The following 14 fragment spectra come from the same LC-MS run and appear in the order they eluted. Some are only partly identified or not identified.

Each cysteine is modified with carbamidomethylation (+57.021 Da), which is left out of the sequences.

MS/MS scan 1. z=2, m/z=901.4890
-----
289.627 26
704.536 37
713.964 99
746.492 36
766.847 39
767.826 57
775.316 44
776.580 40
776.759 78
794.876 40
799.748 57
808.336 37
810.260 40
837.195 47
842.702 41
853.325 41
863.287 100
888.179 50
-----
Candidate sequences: no peptide assigned

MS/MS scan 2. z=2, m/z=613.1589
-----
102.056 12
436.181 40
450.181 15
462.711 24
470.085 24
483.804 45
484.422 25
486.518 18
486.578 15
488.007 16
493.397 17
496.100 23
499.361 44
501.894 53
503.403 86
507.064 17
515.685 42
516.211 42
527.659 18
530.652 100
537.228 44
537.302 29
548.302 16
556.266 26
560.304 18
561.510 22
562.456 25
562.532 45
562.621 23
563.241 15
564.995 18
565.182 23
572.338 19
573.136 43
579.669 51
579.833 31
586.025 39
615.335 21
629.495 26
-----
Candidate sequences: no confident match

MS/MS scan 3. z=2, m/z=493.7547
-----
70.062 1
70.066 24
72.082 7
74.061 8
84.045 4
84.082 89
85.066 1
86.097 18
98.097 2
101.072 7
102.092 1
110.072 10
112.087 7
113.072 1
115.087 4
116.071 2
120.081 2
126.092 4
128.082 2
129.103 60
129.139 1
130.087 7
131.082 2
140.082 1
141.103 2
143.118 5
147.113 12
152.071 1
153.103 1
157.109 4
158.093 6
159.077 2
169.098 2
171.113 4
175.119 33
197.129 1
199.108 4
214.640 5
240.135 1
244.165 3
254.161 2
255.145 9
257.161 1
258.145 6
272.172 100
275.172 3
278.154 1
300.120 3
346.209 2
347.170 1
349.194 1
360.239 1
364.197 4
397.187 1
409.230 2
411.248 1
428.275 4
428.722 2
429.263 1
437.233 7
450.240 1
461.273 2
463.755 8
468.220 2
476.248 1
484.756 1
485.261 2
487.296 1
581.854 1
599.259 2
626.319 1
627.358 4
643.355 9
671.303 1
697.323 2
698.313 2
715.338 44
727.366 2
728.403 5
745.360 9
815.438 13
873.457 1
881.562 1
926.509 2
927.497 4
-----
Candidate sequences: no confident match

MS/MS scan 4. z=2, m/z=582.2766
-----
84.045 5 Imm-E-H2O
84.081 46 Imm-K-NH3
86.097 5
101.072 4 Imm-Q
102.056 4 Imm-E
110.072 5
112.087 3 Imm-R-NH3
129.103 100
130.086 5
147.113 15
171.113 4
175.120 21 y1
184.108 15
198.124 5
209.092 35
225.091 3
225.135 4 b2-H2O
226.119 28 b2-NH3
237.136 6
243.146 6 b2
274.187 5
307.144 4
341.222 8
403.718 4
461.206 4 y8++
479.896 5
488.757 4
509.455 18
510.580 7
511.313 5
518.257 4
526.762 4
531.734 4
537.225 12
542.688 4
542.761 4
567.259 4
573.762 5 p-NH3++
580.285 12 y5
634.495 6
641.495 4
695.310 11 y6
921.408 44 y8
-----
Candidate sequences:
* NKPEDYQGGR [fair]

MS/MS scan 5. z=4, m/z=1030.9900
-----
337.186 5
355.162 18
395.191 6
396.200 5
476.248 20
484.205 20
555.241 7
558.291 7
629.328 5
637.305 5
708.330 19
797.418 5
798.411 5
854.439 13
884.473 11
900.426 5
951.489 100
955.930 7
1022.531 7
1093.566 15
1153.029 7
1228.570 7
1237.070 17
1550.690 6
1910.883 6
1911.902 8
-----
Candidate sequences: no confident match

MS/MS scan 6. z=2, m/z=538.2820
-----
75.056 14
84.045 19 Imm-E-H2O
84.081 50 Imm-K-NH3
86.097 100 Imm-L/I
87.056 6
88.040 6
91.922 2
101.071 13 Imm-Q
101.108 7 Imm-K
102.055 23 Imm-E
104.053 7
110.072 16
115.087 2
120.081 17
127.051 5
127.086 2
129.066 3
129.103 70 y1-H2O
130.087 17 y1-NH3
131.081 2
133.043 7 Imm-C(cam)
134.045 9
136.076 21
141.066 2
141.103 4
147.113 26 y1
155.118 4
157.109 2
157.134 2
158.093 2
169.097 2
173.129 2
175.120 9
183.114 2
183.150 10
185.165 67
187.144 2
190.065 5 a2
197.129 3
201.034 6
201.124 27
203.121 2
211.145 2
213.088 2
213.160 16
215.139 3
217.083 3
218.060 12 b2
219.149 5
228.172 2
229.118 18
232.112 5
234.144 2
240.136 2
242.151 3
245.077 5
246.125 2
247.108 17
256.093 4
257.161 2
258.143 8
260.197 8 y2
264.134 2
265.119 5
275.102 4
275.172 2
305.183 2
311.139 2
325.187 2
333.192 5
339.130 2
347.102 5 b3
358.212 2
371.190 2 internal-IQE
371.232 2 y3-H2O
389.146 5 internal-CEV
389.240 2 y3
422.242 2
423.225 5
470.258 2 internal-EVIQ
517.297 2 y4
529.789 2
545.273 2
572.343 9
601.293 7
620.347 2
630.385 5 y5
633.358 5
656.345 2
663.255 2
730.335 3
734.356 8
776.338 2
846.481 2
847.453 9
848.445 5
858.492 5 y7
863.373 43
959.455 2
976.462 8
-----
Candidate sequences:
* GCEVIQEIK [good]
Intensity explained: 43%; Protein: RNA-binding protein Ro60 (RO60, O08848)

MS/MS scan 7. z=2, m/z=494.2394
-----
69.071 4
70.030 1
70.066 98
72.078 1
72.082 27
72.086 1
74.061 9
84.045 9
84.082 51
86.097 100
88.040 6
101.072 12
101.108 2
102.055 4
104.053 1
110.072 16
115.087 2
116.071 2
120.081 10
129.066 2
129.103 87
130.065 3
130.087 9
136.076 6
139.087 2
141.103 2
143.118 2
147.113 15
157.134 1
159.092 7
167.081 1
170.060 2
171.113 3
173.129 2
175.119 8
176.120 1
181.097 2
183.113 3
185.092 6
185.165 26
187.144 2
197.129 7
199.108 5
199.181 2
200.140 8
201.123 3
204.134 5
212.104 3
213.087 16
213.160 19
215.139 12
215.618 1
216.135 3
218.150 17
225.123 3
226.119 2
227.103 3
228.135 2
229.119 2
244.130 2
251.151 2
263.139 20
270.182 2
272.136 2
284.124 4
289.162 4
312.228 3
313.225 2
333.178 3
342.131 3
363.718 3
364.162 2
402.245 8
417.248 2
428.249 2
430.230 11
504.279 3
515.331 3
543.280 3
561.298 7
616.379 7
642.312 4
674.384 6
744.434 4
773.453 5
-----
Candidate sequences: none found

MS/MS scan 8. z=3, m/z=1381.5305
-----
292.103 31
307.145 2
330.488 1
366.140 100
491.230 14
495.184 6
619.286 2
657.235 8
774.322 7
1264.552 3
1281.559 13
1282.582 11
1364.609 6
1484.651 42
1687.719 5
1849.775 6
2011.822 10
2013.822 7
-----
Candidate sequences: not identified

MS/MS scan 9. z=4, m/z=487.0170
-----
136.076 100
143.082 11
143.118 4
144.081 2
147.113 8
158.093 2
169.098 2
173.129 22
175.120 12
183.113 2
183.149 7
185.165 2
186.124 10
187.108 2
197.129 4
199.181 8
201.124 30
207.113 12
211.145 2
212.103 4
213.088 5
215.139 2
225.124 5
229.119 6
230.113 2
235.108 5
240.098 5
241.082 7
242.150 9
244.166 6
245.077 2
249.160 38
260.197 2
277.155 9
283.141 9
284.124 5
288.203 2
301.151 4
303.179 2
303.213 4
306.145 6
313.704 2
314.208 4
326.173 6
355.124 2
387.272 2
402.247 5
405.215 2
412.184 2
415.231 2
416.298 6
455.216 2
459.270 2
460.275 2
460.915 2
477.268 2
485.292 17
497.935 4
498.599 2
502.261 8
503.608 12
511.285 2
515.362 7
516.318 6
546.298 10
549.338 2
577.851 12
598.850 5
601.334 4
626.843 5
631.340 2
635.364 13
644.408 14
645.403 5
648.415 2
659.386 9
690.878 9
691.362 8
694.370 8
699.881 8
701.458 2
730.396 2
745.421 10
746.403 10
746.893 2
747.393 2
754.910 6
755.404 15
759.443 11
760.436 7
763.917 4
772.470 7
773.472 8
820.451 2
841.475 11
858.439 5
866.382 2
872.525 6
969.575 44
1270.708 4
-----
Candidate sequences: no peptide assigned

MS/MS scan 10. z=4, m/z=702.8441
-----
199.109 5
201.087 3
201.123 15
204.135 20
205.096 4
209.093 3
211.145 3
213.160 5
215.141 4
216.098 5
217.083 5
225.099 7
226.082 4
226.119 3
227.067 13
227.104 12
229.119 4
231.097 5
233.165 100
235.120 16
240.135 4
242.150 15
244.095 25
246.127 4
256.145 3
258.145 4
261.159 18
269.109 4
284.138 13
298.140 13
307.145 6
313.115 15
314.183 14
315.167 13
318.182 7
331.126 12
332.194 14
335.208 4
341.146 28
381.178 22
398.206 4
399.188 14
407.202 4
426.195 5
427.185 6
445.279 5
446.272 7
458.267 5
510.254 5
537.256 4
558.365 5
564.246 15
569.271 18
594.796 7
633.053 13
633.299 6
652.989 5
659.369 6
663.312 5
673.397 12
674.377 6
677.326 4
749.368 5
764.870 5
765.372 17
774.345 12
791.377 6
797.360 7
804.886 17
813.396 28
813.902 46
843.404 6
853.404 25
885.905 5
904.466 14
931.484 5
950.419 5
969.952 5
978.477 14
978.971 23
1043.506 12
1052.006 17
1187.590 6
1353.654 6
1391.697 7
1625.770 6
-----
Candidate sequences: unidentified

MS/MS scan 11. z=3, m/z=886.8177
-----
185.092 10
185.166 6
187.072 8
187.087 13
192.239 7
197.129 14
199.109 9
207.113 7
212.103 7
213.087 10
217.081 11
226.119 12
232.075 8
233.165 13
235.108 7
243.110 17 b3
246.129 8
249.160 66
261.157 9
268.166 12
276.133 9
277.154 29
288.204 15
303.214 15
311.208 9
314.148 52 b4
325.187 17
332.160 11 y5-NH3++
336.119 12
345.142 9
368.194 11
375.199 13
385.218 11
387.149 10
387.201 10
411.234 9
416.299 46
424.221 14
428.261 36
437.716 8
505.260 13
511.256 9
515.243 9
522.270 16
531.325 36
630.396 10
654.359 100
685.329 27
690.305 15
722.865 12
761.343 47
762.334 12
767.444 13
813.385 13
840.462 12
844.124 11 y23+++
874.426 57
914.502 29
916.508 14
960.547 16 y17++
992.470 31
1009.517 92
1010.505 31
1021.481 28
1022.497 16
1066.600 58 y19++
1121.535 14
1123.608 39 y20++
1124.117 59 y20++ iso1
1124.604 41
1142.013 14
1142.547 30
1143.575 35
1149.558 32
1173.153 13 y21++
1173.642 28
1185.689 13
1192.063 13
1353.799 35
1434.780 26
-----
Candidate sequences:
* GANAVNPDKLLVITVATAETEGYRR [tentative]

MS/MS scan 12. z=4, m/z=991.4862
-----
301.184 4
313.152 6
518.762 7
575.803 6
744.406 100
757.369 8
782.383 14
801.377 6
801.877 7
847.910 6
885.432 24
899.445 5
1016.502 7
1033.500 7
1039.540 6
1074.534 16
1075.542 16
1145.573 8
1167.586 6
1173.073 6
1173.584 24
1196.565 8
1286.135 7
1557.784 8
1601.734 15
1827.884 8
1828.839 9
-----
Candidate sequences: not identified

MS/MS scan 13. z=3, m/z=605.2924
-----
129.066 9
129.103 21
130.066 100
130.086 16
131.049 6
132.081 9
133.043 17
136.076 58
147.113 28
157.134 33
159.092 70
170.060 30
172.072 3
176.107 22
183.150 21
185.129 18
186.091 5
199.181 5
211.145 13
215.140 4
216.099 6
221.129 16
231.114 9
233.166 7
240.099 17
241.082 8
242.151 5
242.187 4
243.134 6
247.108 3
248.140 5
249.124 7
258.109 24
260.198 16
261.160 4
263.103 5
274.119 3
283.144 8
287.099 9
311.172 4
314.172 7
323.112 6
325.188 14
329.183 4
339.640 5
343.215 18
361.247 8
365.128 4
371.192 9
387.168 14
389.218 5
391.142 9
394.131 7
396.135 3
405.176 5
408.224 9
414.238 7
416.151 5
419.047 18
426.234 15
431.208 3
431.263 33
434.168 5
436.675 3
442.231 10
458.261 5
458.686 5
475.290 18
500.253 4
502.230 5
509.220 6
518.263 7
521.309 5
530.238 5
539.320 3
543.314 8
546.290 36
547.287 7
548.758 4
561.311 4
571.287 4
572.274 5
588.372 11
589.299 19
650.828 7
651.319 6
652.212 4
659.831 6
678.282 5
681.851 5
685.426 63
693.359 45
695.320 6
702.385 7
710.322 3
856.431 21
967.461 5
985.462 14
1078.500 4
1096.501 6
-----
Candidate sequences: unidentified

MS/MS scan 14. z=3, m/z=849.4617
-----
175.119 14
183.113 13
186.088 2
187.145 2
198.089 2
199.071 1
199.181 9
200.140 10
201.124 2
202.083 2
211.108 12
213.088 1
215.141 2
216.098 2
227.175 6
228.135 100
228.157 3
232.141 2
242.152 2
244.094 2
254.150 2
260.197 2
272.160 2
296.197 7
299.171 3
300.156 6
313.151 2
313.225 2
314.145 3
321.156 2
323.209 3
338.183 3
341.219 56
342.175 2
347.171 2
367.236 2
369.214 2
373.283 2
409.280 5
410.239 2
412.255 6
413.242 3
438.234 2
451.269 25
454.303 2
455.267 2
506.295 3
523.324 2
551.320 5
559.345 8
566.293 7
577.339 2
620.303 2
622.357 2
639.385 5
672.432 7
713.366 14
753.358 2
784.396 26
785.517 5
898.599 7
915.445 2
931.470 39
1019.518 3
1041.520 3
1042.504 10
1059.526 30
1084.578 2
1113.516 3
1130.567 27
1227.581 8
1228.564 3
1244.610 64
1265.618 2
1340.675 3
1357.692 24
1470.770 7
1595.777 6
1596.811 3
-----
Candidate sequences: unknown

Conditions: The biological material was derived from Mus musculus. The sample: strain: GAN-KP gastric cancer cells; material: extracellular vesicles from conditioned medium. The proteins underwent trypsin digestion. Mass spectrometer: Q Exactive.